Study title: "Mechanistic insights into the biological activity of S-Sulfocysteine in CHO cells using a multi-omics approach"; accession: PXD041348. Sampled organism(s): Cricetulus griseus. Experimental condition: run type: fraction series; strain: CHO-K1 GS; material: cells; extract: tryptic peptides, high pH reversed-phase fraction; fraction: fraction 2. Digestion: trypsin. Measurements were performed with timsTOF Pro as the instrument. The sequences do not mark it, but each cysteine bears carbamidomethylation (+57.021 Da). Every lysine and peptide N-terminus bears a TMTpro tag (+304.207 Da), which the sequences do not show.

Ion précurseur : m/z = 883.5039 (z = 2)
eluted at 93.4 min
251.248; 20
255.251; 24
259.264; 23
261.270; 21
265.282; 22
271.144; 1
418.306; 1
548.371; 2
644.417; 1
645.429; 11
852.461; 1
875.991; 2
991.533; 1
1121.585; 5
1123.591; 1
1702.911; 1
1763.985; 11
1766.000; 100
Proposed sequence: IVEQDTMPPK
Match confidence: 90%
Modified residues: only the fixed ones
Mass error: -0.5 ppm
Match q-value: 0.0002
Precursor neutral mass: 1764.993 Da
Order not fixed by the main ion series: V2-M7, P9-K10
Ions assigned: y2+ +PK = 548.371 | y3+ +P = 645.429 | b1+ +I = 418.306 | b7+ = 1121.585 | parent+ = 1766.000